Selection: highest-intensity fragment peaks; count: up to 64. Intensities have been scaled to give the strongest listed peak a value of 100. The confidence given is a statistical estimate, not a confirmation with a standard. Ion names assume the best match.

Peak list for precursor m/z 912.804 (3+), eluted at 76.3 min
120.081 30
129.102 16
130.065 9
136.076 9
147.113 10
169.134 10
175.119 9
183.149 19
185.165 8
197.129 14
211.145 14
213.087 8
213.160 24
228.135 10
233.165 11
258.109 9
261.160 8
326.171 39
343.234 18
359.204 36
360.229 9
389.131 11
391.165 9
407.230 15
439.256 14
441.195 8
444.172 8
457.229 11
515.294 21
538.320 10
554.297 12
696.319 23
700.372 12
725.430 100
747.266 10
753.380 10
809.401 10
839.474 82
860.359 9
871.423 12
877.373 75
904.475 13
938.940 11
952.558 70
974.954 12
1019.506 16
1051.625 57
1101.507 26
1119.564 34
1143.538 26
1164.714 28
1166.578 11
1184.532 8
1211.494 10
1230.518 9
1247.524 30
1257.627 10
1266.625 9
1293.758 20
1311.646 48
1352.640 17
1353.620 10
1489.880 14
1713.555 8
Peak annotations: 175.119 (y1); 359.204 (y3); 515.294 (y5); 725.430 (y7); 839.474 (y8); 952.558 (y9); 1051.625 (y10); 1164.714 (y11); 1293.758 (y12); 1489.880 (y14); 258.109 (b2); 877.373 (b7); 1247.524 (b11); 747.266 (b6-NH3); 169.134 (internal PV-CO); 183.149 (internal LP-CO); 185.165 (internal IV-CO); 197.129 (internal PV); 211.145 (internal LP); 213.087 (internal PD); 213.160 (internal IV); 228.135 (internal LN); 233.165 (internal FL-CO); 261.160 (internal FL); 326.171 (internal LPD); 439.256 (internal PVEI); 538.320 (internal PVEIV); 120.081 (imm F)
Peptide candidates:
  QEDM[Oxidation]PFLPDGTPVEIVLNPLGVPSR - 99%
PTMs: oxidation on M4 | Bonds covered: 12 of 24 | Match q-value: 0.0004 | Neutral mass: 2735.390 Da

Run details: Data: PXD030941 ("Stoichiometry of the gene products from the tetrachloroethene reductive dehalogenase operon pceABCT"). The protein sample was treated with trypsin for digestion. Recorded on Orbitrap Exploris 480.